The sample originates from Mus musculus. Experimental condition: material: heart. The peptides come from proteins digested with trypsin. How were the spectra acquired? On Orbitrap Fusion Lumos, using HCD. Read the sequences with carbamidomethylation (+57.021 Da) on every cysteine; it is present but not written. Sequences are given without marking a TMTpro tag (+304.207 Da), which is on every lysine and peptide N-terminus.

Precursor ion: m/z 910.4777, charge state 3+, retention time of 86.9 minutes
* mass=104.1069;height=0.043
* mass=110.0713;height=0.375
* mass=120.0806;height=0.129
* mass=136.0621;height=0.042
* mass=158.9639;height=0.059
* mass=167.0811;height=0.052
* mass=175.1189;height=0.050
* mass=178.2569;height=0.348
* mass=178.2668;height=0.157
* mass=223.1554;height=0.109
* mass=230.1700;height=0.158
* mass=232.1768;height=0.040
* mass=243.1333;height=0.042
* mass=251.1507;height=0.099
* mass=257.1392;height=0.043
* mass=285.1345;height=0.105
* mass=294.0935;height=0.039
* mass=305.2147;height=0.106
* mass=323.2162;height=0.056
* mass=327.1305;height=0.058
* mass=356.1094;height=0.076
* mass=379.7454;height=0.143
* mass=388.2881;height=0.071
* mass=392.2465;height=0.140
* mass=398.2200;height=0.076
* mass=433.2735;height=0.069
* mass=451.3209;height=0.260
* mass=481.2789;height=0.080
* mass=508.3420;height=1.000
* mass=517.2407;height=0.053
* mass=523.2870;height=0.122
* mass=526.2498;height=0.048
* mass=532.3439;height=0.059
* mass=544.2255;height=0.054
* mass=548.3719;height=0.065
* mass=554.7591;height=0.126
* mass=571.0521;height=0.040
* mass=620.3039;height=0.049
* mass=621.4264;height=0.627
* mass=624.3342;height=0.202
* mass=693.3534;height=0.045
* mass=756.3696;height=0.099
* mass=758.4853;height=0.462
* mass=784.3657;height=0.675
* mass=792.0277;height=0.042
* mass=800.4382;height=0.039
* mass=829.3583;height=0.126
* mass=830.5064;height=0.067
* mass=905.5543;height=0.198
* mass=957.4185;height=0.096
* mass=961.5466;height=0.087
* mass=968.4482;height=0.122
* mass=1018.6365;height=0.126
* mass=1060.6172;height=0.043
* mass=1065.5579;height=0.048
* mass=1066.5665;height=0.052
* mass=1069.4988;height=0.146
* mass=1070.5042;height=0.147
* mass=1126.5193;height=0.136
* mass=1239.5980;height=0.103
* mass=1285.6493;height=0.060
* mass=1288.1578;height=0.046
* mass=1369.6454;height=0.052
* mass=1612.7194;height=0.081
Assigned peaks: {"y2": 508.34, "b4": 784.37, "y3": 621.43, "y4": 758.49, "imm H": 110.07, "y1": 451.32, "b3": 624.33, "y5": 905.55, "b7 13C": 1070.50, "b7": 1069.50, "y4++": 379.75, "b1": 392.25, "b8": 1126.52, "imm F": 120.08, "y6": 1018.64, "b6": 968.45, "b2": 523.29, "internal HI-CO": 223.16, "intact tag": 305.21, "internal FH": 285.13, "b9": 1239.60, "internal HI": 251.15, "a4": 756.37, "b12": 1612.72, "internal LFH": 398.22, "internal FH-CO": 257.14, "internal LE": 243.13}
Peptide call: SMTCPSTGLEEDVLFHIGK [99%]
Calculated monoisotopic mass: 2728.4061 Da | Bonds covered: 15 of 18 | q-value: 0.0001 | Neutral mass: 2728.411 Da | Order not fixed by the main ion series: P5-S6, E10-D12